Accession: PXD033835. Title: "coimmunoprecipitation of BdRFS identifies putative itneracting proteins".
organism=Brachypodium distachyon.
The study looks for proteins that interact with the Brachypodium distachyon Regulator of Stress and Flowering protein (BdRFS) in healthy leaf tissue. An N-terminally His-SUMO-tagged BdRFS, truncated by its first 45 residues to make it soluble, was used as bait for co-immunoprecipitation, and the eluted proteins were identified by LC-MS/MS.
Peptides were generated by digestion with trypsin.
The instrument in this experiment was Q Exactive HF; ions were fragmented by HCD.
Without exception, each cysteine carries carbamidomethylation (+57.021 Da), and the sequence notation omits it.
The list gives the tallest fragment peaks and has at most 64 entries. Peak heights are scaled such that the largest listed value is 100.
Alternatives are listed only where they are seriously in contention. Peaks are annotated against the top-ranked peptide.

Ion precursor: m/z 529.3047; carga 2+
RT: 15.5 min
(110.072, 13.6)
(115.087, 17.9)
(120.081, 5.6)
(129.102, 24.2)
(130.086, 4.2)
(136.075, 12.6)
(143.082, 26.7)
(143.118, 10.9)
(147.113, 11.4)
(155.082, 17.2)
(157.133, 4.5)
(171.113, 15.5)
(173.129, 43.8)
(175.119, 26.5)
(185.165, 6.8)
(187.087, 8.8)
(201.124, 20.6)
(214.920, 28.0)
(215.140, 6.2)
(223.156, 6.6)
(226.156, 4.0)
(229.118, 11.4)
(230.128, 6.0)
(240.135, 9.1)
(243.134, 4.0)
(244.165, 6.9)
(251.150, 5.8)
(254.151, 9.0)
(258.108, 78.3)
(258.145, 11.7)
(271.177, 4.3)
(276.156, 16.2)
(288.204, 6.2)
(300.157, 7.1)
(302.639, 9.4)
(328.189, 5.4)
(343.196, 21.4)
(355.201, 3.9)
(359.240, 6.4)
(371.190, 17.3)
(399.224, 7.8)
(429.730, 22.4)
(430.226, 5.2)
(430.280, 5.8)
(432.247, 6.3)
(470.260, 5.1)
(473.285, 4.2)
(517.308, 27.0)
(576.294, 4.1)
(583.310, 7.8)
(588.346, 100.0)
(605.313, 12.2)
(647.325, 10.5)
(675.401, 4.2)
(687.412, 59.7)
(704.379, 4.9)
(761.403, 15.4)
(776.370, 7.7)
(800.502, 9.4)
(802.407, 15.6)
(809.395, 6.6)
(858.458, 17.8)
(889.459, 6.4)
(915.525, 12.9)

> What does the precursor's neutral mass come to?
Using (m/z − 1.00728) × 2, the mass is 1056.595 Da.

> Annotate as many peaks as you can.
- y1 +R, 175.12
- y2 +I, 288.20
- y3 +A, 359.24
- y4 +A, 430.28
- y5 +S, 517.31
- y6 +A, 588.35
- y7 +V, 687.41
- y8 +L, 800.50
- y9 +D, 915.53
- b2 +AA, 143.08
- b3 +D, 258.11
- b4 +L, 371.19
- b5 +V, 470.26
- y2-NH3, 271.18
- a2, 115.09
- a4, 343.20
- int. VA-CO, 143.12
- int. VA, 171.11
- int. DL, 229.12
- int. VAS-H2O, 240.14
- int. VAS, 258.15
- int. ADL, 300.16
- int. DLV, 328.19
- int. ADLV, 399.22

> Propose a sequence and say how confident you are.
AADLVASAAIR, 99%
Looks chimeric with: SLPGVTIDEK/2 at m/z 529.79, with y1 147.11, b2 201.12, y2 276.16, y5 605.31, y6 704.38, y7 761.40, y8 858.46